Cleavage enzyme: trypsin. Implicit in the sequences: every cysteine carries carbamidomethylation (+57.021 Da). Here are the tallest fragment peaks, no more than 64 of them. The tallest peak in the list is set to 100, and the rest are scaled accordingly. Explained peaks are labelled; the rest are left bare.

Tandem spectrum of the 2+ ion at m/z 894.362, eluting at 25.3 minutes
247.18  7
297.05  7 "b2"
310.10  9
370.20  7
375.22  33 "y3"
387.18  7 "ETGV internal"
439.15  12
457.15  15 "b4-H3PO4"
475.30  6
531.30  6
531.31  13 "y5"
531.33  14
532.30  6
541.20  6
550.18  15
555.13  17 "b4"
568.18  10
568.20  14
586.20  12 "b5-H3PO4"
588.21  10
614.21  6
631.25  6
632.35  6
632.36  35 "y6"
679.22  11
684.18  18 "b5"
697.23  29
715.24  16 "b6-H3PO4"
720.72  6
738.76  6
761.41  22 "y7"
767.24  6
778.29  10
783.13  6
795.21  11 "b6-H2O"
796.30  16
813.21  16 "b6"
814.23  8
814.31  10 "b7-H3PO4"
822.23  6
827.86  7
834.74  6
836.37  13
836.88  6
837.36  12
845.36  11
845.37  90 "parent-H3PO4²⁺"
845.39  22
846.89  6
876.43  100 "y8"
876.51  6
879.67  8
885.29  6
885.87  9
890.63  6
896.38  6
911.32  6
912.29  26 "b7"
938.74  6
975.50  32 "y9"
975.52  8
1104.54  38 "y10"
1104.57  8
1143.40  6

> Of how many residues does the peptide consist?
Residue count: 15.

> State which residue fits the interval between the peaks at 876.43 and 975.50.
Peak-to-peak difference 99.07; matches valine (V), residue mass 99.07.

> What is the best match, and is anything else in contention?
1) ES[+79.9663]EEEEVDETGVEVK 99%

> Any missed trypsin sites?
The peptide contains none.